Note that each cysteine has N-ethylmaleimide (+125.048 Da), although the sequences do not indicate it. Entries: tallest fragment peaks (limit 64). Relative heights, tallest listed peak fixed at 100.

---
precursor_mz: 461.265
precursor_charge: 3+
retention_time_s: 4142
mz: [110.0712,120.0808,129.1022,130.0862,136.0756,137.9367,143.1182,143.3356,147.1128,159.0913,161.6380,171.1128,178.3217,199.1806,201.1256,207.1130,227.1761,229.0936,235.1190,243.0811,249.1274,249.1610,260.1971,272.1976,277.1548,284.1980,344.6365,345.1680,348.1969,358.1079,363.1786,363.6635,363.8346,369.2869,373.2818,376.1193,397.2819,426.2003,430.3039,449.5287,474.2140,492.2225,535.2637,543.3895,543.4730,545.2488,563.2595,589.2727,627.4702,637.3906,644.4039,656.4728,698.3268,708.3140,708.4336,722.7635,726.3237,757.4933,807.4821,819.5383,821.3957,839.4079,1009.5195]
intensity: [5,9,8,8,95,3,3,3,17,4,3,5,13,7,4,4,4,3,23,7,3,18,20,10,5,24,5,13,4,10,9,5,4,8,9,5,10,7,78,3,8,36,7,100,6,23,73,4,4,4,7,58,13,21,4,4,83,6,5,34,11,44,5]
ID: HPQEAYLLGLIK, probability 0.99
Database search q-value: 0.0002
Precursor neutral mass: 1380.773 Da
Residues whose order the peaks leave open: H1-P2
Fragment annotation: [(110.0712, "imm(H)"), (129.1022, "y1-H2O+"), (130.0862, "y1-NH3+"), (136.0756, "imm(Y)"), (143.1182, "internal LG-CO"), (147.1128, "y1+"), (171.1128, "internal LG"), (199.1806, "internal LL-CO"), (227.1761, "internal LL"), (235.1190, "b2+"), (249.1610, "internal YL-CO"), (260.1971, "y2+"), (272.1976, "y5++"), (277.1548, "internal YL"), (284.1980, "internal LLG"), (345.1680, "b3-H2O+"), (363.1786, "b3+"), (363.6635, "b6++"), (373.2818, "y3+"), (397.2819, "internal LLGL"), (426.2003, "internal PQEA"), (430.3039, "y4+"), (474.2140, "b4-H2O+"), (492.2225, "b4+"), (535.2637, "a5+"), (543.3895, "y5+"), (545.2488, "b5-H2O+"), (563.2595, "b5+"), (656.4728, "y6+"), (698.3268, "a6+"), (708.3140, "b6-H2O+"), (726.3237, "b6+"), (819.5383, "y7+"), (821.3957, "b7-H2O+"), (839.4079, "b7+"), (1009.5195, "b9+")]

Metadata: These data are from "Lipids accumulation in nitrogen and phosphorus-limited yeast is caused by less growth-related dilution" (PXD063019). Species listed for the study: Yarrowia lipolytica and Rhodotorula toruloides. Recorded for this sample: strain: IFO0880; material: cells; method: label-free data-dependent acquisition, Orbitrap Fusion Lumos. The protein sample was treated with trypsin for digestion. Fragmentation technique: HCD.